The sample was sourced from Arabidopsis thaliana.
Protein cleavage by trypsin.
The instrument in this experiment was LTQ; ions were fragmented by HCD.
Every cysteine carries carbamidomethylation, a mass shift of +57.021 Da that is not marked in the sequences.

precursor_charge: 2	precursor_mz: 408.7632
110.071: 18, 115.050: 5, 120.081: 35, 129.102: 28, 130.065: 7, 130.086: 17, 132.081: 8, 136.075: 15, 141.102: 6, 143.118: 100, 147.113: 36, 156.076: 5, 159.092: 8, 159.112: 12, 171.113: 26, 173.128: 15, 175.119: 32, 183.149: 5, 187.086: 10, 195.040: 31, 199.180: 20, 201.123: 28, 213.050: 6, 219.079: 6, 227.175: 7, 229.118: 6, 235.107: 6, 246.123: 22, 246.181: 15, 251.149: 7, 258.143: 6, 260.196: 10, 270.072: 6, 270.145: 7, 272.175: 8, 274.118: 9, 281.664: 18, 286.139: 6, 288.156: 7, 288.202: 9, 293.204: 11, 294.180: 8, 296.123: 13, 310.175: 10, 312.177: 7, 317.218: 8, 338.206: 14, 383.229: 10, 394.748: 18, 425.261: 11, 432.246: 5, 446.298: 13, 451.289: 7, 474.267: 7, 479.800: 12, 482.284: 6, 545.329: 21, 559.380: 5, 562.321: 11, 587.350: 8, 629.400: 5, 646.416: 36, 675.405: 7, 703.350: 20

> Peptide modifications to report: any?
No, nothing to report.

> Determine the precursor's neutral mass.
The neutral mass is 815.512 Da, from (m/z − 1.00728) × 2.

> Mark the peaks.
y1-H2O+ = 129.10, y1-NH3+ = 130.09, a2+ = 143.12, y1+ = 147.11, b2+ = 171.11, y2+ = 246.18, b3+ = 258.14, SLS-H2O internal = 270.15, SLS internal = 288.16, y4+ = 446.30, y5+ = 559.38, y6+ = 646.42

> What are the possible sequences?
GLSLSIVK (0.98)